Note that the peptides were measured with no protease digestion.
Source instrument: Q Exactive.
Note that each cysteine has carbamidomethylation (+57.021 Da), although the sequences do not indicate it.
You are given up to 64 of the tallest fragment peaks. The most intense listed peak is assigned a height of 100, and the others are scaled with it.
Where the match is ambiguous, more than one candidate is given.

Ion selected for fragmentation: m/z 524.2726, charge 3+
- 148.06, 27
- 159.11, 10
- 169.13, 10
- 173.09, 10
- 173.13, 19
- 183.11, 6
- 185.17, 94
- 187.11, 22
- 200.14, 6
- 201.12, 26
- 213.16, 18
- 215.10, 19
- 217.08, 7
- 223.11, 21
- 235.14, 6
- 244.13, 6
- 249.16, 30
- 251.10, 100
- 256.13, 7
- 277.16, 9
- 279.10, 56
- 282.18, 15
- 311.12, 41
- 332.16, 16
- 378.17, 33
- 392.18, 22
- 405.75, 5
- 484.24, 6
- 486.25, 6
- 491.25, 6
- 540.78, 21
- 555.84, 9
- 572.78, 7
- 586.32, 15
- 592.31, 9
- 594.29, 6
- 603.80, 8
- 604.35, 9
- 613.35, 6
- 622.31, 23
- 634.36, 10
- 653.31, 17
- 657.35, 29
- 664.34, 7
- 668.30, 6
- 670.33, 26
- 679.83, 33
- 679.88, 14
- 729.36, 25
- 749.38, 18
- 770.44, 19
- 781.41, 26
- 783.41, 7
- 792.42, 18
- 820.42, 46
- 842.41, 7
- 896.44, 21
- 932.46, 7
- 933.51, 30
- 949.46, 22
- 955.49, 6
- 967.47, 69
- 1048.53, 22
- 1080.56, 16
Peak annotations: 148.06 y1 | 185.17 a2 | 187.11 internal-VD-CO | 213.16 b2 | 215.10 internal-VD | 244.13 internal-DK | 249.16 internal-YI-CO | 251.10 internal-DY-CO | 277.16 internal-YI | 279.10 internal-DY | 311.12 y2 | 378.17 internal-VDY | 392.18 y3-H2O | 484.24 y8(2+) | 491.25 b4 | 540.78 y9(2+) | 586.32 b5-H2O | 622.31 y10(2+) | 653.31 y5 | 657.35 b6-H2O | 679.83 y11(2+) | 729.36 y12(2+) | 781.41 y6 | 896.44 y7 | 949.46 y8-H2O | 967.47 y8 | 1080.56 y9
Proposed peptide: IVDYIADKKDVYE (0.99)
PTMs: none
Molecular formula: C72H111N15O24
Error: +2.1 ppm
Bonds covered: 10 of 12
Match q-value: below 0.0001
Protein match: Acyl carrier protein, mitochondrial (Ndufab1, Q9CR21)
Residues: 144-156
Precursor neutral mass: 1569.796 Da
Stretches of unproven order: K9-V11